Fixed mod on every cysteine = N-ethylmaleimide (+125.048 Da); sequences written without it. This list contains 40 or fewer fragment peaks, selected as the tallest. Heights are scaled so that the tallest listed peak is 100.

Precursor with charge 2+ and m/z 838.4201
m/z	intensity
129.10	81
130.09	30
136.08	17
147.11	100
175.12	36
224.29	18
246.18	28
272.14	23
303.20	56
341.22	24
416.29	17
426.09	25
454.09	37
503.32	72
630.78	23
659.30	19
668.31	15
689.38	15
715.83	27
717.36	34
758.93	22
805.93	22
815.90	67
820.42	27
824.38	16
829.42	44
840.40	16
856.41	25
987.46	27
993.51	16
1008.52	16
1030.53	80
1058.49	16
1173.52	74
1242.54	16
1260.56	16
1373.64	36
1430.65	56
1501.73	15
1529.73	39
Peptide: IEREAQEMADSLGVK - 99%
PTMs: none
Formula: C69H118N20O26S
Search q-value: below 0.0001
Precursor neutral mass: 1674.826 Da
Residues the ladder does not order: I1-E2, R3-E7
Interpreted peaks:
147.11: y1 +K
246.18: y2 +V
303.20: y3 +G
416.29: y4 +L
503.32: y5 +S
689.38: y7 +AD
820.42: y8 +M
717.36: y13++
856.41: b7
987.46: b8 +M
1058.49: b9 +A
1173.52: b10 +D
1260.56: b11 +S
630.78: b11++
1373.64: b12 +L
1430.65: b13 +G
715.83: b13++
1529.73: b14 +V
129.10: y1-H2O
130.09: y1-NH3
1242.54: b11-H2O
1501.73: a14
829.42: prec-H2O++

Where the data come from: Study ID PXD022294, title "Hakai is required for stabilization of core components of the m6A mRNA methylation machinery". The sample was prepared from Drosophila melanogaster. Recorded for this sample: strain: S2R+; material: cells; genotype: control knockdown (lacZ dsRNA). The protease used was trypsin. These are HCD spectra acquired on Q Exactive Plus.